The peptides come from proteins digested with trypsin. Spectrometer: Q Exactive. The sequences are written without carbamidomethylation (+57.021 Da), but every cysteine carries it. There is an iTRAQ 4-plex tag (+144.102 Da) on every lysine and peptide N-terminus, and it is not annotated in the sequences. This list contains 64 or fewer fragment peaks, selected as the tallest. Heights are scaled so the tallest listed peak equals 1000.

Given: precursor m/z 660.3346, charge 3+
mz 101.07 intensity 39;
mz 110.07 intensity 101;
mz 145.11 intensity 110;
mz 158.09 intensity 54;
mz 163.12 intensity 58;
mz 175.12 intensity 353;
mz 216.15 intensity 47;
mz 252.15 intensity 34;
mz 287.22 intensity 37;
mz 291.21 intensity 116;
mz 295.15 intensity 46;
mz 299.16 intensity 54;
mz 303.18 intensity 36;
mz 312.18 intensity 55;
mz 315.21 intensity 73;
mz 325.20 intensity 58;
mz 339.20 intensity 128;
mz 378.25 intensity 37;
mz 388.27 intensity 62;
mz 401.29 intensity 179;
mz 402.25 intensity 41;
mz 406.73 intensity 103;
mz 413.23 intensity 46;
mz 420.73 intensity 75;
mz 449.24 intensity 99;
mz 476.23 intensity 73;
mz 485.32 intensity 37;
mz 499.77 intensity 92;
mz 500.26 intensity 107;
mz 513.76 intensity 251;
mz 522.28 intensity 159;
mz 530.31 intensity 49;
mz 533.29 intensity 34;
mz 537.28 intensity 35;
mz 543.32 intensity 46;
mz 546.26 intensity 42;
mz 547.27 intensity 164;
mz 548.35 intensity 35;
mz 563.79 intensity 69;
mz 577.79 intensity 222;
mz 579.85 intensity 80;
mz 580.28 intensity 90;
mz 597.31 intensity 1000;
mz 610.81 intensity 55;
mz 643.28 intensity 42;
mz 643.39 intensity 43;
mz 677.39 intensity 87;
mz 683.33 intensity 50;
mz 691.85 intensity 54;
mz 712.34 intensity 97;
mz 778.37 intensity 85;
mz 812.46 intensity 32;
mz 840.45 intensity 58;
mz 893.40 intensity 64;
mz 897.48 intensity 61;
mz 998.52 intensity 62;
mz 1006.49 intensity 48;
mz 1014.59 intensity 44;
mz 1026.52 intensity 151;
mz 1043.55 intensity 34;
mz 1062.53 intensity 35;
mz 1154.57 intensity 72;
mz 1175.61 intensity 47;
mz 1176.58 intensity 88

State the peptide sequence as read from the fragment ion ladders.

Precursor record: m/z 660.3346 | charge 3+ | neutral mass 1977.982 Da.

Here is the y series, read from the C-terminus and starting from water plus a proton (19.018):
y1 175.12: +156.10 = R
y2 312.18: +137.06 = H
y3 413.23: +101.05 = T
y4 500.26: +87.03 = S
y5 597.31: +97.05 = P
y6 712.34: +115.03 = D
Subtracting the last y ion from MH+: 1266.65 = a gap, left open

Here is the b series, read from the N-terminus and starting from a proton (1.007):
b2 548.35: +547.34 = a mass that would fit K(+144.10) + M, after taking off the terminal +144.10
b3 677.39: +129.04 = E
b4 840.45: +163.06 = Y
b5 897.48: +57.03 = G
b6 1026.52: +129.04 = E
b7 1154.57: +128.05 = Q

b 1154.57 plus y 712.34 differs from the neutral mass plus two protons by 113.09 = L/I

Combined: <547.34>EYGEQLDPSTHR. These steps give only the mass of each gap. L is written for L/I.

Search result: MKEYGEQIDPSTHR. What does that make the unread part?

Gap 547.34 -> (itraq4)-MK(itraq4) (547.340)
Calculated mass 1977.982 Da; observed 1977.982 Da.

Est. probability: 0.99
Peak annotations: immonium Q 101.07, immonium H 110.07, whole tag 145.11, y1-NH3 158.09, y1 175.12, y2-NH3 295.15, y5(2+) 299.16, y2 312.18, b3(2+) 339.20, internal KE 402.25, y3 413.23, b4(2+) 420.73, b5(2+) 449.24, y4 500.26, b6(2+) 513.76, b2 548.35, b7(2+) 577.79, y5-NH3 580.28, y5 597.31, b3 677.39, b9-NH3(2+) 683.33, b9(2+) 691.85, y6 712.34, a4 812.46, b4 840.45, b5 897.48, a6 998.52, b6 1026.52, b7 1154.57